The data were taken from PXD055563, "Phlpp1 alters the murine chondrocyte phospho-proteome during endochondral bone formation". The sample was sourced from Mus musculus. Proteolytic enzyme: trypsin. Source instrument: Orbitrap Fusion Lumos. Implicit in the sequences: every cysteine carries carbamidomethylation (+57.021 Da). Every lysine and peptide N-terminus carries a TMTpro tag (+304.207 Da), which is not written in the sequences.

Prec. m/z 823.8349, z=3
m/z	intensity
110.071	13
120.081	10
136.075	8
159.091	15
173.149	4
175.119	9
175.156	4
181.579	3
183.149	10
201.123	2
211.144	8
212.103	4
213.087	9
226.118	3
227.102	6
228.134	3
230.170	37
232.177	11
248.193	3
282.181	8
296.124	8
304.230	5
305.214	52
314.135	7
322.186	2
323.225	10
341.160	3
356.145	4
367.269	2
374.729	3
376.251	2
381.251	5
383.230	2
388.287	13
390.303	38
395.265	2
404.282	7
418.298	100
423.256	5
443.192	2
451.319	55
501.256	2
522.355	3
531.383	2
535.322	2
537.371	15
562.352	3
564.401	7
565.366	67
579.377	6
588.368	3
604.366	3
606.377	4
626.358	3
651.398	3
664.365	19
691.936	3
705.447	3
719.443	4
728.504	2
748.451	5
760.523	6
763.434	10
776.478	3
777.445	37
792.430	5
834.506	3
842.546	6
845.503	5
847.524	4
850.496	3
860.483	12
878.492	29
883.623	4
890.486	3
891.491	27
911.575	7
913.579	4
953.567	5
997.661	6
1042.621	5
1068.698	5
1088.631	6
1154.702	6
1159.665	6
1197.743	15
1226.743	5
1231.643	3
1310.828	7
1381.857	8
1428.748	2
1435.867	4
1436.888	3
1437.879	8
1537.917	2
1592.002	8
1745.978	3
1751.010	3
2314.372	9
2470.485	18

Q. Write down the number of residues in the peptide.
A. It contains 14 residues.

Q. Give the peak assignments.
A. 451.319 = y1 +K; 883.623 = y2 +K; 997.661 = y3 +N; 1068.698 = y4 +A; 1197.743 = y5 +E; 1310.828 = y6 +L; 1381.857 = y7 +A; 1592.002 = y9 +PL; 418.298 = b1 +L; 565.366 = b2 +F; 777.445 = b4 +PD; 878.492 = b5 +T; 1088.631 = b7 +PL; 1159.665 = b8 +A; 860.483 = b5-H2O; 390.303 = a1; 537.371 = a2; 850.496 = a5; 183.149 = PL-CO internal; 211.144 = PL internal; 213.087 = PD internal; 282.181 = PLA internal; 296.124 = PDT-H2O internal; 314.135 = PDT internal; 383.230 = TPLA internal; 395.265 = PLAL internal; 120.081 = imm F; 305.214 = cleaved tag

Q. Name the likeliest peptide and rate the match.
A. LFPDTPLALEANKK - near certain

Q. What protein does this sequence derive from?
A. Interleukin enhancer-binding factor 3 (Ilf3, Q9Z1X4), residues 588 to 601.